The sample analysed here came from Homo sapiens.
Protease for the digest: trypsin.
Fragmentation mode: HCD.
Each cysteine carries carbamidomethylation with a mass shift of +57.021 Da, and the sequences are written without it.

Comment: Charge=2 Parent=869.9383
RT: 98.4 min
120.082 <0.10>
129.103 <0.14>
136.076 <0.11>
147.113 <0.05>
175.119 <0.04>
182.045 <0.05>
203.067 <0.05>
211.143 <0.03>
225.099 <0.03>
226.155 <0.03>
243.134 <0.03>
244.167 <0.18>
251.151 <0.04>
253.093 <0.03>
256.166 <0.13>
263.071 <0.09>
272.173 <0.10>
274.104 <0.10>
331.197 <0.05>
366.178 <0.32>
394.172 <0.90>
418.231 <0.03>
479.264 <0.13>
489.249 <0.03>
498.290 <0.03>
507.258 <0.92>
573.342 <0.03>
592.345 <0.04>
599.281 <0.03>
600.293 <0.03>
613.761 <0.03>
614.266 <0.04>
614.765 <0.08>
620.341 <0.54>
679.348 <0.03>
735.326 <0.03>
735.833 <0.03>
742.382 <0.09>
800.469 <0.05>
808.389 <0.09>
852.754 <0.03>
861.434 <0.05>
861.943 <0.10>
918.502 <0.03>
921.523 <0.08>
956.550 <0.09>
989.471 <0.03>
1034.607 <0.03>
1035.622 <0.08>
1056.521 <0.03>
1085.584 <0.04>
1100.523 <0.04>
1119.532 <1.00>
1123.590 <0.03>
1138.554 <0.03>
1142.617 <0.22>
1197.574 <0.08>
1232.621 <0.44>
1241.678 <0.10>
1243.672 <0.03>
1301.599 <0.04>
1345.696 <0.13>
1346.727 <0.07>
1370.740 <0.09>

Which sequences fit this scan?
(ac)-VDHLLPVDENFSSPK
Confidence in the match: 0.99
Lower-ranked matches: none

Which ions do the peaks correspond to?
y1 147.113; y2 244.167; y3 331.197; y4 418.231; y6 679.348; y7 808.389; y10 1119.532; y11 1232.621; y12 1345.696; b3 394.172; b4 507.258; b5 620.341; y1-H2O 129.103; y2-H2O 226.155; b4-H2O 489.249; a3 366.178; a4 479.264; a5 592.345; parent-NH3 2+ 861.434; LP internal 211.143; DH-CO internal 225.099; HL internal 251.151; DH internal 253.093; imm F 120.082